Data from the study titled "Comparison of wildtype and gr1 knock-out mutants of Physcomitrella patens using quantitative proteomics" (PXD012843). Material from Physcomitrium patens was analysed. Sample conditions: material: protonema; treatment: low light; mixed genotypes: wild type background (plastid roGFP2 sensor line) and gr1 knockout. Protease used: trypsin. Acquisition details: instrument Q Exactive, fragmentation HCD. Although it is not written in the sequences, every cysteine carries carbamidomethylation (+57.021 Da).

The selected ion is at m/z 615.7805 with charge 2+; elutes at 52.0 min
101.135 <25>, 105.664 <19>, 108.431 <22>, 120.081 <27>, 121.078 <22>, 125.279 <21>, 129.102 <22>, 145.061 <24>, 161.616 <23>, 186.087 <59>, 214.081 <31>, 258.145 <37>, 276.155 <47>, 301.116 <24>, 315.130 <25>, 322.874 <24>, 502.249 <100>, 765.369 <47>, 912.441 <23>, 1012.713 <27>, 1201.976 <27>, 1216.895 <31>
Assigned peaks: 276.155 = y2 +EK, 765.369 = y7, 912.441 = y8 +F, 145.061 = b2 +SG, 129.102 = y1-H2O, 258.145 = y2-H2O, 214.081 = b3-H2O, 301.116 = b4-H2O, 120.081 = immonium F
Peptide matches:
#1 SGSSFSSSVEEK (confidence 90%)
Mods: none
Formula: C50H79N13O23
Calculated monoisotopic mass: 1229.5412 Da
Error: +4.3 ppm
Backbone bonds with an ion: 4 of 11
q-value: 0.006
Protein match: Uncharacterized protein (LOC112288816, A0A2K1JT76)
Position in protein: 341-352
Neutral mass: 1229.546 Da
Order taken from the database: S1-G2, S6-E10, E11-K12